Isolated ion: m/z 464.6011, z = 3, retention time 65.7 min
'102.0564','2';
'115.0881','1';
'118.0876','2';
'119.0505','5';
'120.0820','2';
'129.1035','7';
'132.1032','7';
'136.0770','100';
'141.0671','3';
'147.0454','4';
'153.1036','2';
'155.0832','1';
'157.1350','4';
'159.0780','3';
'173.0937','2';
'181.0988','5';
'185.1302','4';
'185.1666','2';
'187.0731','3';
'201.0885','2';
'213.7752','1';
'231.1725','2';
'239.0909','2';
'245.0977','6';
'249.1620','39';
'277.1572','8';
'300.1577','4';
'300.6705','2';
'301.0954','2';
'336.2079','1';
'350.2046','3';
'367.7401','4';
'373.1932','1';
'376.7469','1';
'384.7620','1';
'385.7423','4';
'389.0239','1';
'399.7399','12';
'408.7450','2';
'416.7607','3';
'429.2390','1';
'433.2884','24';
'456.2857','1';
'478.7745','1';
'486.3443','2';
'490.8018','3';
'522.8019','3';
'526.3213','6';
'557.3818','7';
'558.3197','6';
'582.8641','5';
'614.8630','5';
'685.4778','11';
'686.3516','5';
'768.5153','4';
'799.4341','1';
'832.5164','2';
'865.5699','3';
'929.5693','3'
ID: YLADPM(+15.99)KARVVL
Reliability: 99%
Close rivals: none in contention
Modified residues: oxidation on M6 | Formula: C63H106N16O17S | Calculated mass: 1390.7643 Da | Explained intensity: 69% | Protein match: Signal recognition particle 9 kDa protein (SRP9, P49458) | Protein's organism: Homo sapiens | Precursor neutral mass: 1390.781 Da
Matched peaks: {"y1": 132.1032, "imm. Y": 136.0770, "LA-CO internal": 157.1350, "AD-CO internal": 159.0780, "LA internal": 185.1302, "AD internal": 187.0731, "y2": 231.1725, "PM(+15.99) internal": 245.0977, "a2": 249.1620, "b2": 277.1572, "LAD internal": 300.1577, "PM(+15.99)K internal": 373.1932, "y7-CH4SO(2+)": 384.7620, "y7(2+)": 416.7607, "y4": 486.3443, "y9-CH4SO(2+)": 490.8018, "y9(2+)": 522.8019, "y10-CH4SO(2+)": 526.3213, "y5": 557.3818, "y10(2+)": 558.3197, "y11-CH4SO(2+)": 582.8641, "y11(2+)": 614.8630, "y6": 685.4778, "y7-CH4SO": 768.5153, "y7": 832.5164, "y8-CH4SO": 865.5699, "y8": 929.5693}

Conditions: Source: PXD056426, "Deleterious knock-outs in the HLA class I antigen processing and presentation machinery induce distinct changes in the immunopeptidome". Sample from Homo sapiens. Experimental condition: strain: HAP1; material: cultured cells; extract: HLA class I immunopeptides (W6/32 immunoprecipitation). Was there a digestion step? No, the peptides were measured without protease treatment. Precursors were fragmented using HCD; instrument: Q Exactive HF.